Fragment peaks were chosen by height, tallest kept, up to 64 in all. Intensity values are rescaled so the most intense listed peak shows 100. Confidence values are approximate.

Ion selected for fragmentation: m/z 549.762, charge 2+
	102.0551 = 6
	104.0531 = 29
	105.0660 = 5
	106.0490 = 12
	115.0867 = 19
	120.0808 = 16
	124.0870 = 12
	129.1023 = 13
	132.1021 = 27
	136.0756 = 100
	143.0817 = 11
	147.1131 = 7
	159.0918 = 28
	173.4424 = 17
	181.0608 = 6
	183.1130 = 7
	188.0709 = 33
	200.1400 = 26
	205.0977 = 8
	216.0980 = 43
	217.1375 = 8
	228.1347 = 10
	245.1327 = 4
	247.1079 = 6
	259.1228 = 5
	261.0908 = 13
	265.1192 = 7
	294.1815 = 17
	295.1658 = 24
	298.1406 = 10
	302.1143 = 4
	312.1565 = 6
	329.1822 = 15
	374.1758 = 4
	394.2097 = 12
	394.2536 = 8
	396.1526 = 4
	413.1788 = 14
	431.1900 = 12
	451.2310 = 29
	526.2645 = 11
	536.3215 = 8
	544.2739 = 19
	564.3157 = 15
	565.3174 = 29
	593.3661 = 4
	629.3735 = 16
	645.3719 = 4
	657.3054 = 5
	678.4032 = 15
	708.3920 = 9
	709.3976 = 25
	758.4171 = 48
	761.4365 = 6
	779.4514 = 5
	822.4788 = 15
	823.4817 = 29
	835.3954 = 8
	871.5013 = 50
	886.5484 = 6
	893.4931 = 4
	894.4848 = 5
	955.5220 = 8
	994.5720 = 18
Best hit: SQSQIMEYI
Assignment confidence: 0.99
Could also be: none close
Mods: none; Share of listed intensity explained: 31%; Backbone bonds with an ion: 5 of 8; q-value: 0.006; From protein: Rho guanine nucleotide exchange factor 12 (ARHGEF12, Q9NZN5); Protein positions: 1499-1507; Taxon: Homo sapiens; Neutral mass: 1097.509 Da
Annotation: 132.1021 [y1], 295.1658 [y2], 216.0980 [b2], 431.1900 [b4], 544.2739 [b5], 413.1788 [b4-18], 526.2645 [b5-18], 657.3054 [b6-18], 329.1822 [SQI internal], 374.1758 [IME internal], 102.0551 [E immonium], 104.0531 [M immonium], 136.0756 [Y immonium]

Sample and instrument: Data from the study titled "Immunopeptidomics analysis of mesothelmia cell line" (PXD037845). Material from Homo sapiens was analysed. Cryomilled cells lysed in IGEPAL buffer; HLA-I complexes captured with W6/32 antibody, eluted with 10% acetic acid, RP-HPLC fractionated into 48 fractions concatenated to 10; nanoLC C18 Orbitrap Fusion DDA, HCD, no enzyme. Enzyme field: none; sample not digested. Source instrument: Orbitrap Fusion.